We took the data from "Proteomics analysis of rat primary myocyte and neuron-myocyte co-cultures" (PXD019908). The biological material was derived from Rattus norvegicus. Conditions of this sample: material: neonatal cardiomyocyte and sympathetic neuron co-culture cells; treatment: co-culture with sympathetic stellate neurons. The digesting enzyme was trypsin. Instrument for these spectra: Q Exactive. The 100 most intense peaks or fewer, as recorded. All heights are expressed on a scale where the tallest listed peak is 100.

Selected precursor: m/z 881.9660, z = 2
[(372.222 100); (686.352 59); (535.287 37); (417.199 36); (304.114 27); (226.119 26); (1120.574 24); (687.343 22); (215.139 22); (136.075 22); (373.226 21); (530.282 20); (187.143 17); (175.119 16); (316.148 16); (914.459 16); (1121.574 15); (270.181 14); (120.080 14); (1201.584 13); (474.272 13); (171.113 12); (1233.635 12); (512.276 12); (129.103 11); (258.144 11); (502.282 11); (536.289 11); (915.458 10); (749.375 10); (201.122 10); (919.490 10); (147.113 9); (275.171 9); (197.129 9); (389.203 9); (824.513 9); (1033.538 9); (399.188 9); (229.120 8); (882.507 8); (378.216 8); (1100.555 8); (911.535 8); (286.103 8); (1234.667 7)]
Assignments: 129.103 [y1-H2O], 136.075 [immonium Y], 147.113 [y1], 171.113 [int GI], 187.143 [a2], 197.129 [b2-H2O], 201.122 [int LS], 215.139 [b2], 226.119 [int PQ], 229.120 [int DL], 258.144 [y2-NH3], 275.171 [y2], 286.103 [int TSD-H2O], 304.114 [int TSD], 316.148 [int SDL], 372.222 [y3], 373.226 [y3+i], 389.203 [a4], 399.188 [b4-H2O], 417.199 [b4], 512.276 [b5-H2O], 530.282 [b5], 535.287 [y4], 536.289 [y4+i], 749.375 [y6], 919.490 [y8], 1033.538 [y9], 1120.574 [y10], 1121.574 [y10+i], 1233.635 [y11]
Top candidate: ITSDLLSNGIDVYPQK
Reliability: almost certain
Not ruled out: none close
Mods: none | Theoretical neutral mass: 1761.9149 Da | Measured neutral mass: 1761.917 Da